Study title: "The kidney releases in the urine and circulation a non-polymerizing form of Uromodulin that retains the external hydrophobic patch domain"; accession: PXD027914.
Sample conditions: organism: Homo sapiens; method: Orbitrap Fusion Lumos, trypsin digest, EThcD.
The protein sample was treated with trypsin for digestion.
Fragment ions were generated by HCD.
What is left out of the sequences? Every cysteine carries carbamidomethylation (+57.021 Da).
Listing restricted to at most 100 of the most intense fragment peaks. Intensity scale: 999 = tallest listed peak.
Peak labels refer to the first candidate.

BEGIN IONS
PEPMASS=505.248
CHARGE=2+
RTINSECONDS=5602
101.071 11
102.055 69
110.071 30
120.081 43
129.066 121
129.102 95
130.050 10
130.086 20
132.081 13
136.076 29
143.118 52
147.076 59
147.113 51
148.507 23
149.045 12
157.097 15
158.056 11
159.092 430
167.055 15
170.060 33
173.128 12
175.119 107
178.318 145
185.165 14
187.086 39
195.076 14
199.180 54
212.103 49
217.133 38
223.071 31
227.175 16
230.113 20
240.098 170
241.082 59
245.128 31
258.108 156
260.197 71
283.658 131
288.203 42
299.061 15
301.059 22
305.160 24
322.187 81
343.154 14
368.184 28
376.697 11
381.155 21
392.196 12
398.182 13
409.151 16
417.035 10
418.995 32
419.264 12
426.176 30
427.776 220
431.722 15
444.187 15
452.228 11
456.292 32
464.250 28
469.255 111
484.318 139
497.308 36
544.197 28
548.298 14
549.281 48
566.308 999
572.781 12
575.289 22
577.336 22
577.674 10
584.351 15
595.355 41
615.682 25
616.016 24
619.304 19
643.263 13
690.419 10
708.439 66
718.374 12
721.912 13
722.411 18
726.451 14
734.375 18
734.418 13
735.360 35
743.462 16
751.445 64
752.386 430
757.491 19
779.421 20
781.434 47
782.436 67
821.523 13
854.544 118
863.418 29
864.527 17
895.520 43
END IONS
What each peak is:
175.119  y1 +R
322.187  y2 +F
469.255  y3 +F
566.308  y4 +P
283.658  y4++
752.386  y5 +W
376.697  y5++
258.108  b2 +EQ
444.187  b3 +W
305.160  y2-NH3
452.228  y3-NH3
548.298  y4-H2O
549.281  y4-NH3
735.360  y5-NH3
368.184  y5-NH3++
863.418  y6-NH3
240.098  b2-H2O
241.082  b2-NH3
426.176  b3-H2O
102.055  a1
230.113  a2
217.133  internal PF-CO
245.128  internal PF
392.196  internal PFF
101.071  immonium Q
120.081  immonium F
159.092  immonium W
Hits:
  EQWPFFR (secure)
Calculated monoisotopic mass: 1008.4818 Da
Share of listed intensity explained: 55%
Bonds covered: 5 of 6
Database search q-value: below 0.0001
Observed mass: 1008.481 Da